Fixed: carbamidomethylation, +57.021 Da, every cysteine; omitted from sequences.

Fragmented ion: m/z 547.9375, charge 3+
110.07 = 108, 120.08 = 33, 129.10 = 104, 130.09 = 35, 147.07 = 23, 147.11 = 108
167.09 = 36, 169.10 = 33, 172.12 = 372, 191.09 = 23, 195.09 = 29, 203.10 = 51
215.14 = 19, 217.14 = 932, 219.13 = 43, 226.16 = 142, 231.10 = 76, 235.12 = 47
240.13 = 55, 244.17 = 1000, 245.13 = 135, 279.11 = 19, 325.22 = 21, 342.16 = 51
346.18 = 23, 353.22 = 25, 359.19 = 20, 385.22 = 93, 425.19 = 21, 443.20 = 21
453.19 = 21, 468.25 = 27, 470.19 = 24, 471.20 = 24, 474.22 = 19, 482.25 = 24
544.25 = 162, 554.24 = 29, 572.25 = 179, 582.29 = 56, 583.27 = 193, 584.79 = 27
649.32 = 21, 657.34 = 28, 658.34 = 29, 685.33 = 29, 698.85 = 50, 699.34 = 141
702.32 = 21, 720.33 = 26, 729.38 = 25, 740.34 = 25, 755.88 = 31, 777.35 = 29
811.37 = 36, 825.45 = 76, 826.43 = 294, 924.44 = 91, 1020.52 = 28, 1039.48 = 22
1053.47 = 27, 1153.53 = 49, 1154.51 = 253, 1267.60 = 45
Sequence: MITEFGHPAAIN[Deamidated]DPK
How sure: secure, 99%
Elemental formula: C73H112N18O23S
Monoisotopic mass: 1640.7868 Da
Matched intensity: 67%
From protein: WD repeat-containing protein WRAP73 (WRAP73, Q9P2S5)
Residues: 257-271
Order not fixed by the main ion series: E4-F5, A10-I11
Interpreted peaks:
110.07 = 108 = imm(H), 120.08 = 33 = imm(F), 129.10 = 104 = y1-H2O, 130.09 = 35 = y1-NH3, 147.07 = 23 = unknown, 147.11 = 108 = y1
167.09 = 36 = internal GH-CO, 169.10 = 33 = internal PA, 172.12 = 372 = unknown, 191.09 = 23 = unknown, 195.09 = 29 = internal GH, 203.10 = 51 = internal TE-CO
215.14 = 19 = internal IT, 217.14 = 932 = a2, 219.13 = 43 = unknown, 226.16 = 142 = y2-H2O, 231.10 = 76 = internal TE, 235.12 = 47 = internal HP
240.13 = 55 = internal PAA, 244.17 = 1000 = y2, 245.13 = 135 = b2, 279.11 = 19 = unknown, 325.22 = 21 = unknown, 342.16 = 51 = internal FGH
346.18 = 23 = b3, 353.22 = 25 = internal PAAI, 359.19 = 20 = y3, 385.22 = 93 = unknown, 425.19 = 21 = unknown, 443.20 = 21 = unknown
453.19 = 21 = unknown, 468.25 = 27 = internal PAAIN[Deamidated], 470.19 = 24 = unknown, 471.20 = 24 = internal EFGH, 474.22 = 19 = y4, 482.25 = 24 = y9++
544.25 = 162 = unknown, 554.24 = 29 = unknown, 572.25 = 179 = unknown, 582.29 = 56 = unknown, 583.27 = 193 = internal PAAIN[Deamidated]D, 584.79 = 27 = b11++
649.32 = 21 = unknown, 657.34 = 28 = unknown, 658.34 = 29 = y6, 685.33 = 29 = unknown, 698.85 = 50 = unknown, 699.34 = 141 = y13++
702.32 = 21 = unknown, 720.33 = 26 = unknown, 729.38 = 25 = y7, 740.34 = 25 = unknown, 755.88 = 31 = y14++, 777.35 = 29 = unknown
811.37 = 36 = unknown, 825.45 = 76 = unknown, 826.43 = 294 = y8, 924.44 = 91 = unknown, 1020.52 = 28 = y10, 1039.48 = 22 = unknown
1053.47 = 27 = unknown, 1153.53 = 49 = unknown, 1154.51 = 253 = unknown, 1267.60 = 45 = unknown

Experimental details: The sample was sourced from Homo sapiens. For digestion, trypsin was used. MS/MS fragmentation: HCD.